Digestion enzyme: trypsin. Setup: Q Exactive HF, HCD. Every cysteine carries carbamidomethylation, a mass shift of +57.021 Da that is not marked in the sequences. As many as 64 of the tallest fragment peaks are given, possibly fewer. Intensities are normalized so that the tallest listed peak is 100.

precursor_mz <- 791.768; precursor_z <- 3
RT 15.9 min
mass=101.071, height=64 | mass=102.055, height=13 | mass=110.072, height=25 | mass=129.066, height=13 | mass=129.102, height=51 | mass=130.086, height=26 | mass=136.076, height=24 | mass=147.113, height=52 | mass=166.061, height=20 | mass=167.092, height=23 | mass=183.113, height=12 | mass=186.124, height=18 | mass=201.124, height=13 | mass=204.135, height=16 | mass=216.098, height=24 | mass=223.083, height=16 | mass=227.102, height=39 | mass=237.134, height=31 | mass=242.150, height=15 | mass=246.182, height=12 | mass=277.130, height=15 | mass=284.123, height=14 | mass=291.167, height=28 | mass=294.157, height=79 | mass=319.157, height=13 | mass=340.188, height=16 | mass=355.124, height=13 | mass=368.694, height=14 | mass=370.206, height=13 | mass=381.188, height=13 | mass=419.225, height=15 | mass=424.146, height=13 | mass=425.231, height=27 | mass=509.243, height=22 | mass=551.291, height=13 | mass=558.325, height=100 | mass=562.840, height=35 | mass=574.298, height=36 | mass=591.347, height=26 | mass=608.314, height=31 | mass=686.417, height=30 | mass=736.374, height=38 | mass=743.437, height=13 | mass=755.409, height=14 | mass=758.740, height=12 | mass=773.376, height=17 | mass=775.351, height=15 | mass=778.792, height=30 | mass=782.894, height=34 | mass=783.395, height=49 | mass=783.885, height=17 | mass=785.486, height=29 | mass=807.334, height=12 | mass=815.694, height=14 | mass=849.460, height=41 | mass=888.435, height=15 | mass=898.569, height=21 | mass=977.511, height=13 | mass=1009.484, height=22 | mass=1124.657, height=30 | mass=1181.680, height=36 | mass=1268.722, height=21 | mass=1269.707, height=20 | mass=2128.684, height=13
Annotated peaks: y1 = 147.113 | y2 = 246.182 | y6 = 558.325 | y7 = 686.417 | y8 = 785.486 | y9 = 898.569 | y11 = 1124.657 | y11²⁺ = 562.840 | y12 = 1181.680 | y12²⁺ = 591.347 | y13 = 1268.722 | b3 = 294.157 | b4 = 381.188 | b5 = 509.243 | b6 = 608.314 | b7 = 736.374 | b7²⁺ = 368.694 | b8 = 849.460 | b8²⁺ = 425.231 | b9 = 977.511 | y1-NH3 = 130.086 | a2 = 129.102 | int GA = 129.066 | int SQ = 216.098 | int PE = 227.102 | int VH = 237.134 | int QL = 242.150 | int GPE = 284.123 | int PEL = 340.188 | int QLQ = 370.206 | Q immonium = 101.071 | E immonium = 102.055 | H immonium = 110.072
Peptide: GVHSQVQLQQSGPELVKPGASVK
Confidence: 0.99
Other possibilities: none
Modifications: none
Formula: C103H173N31O33
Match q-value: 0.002
Specificity: one end was not made by the enzyme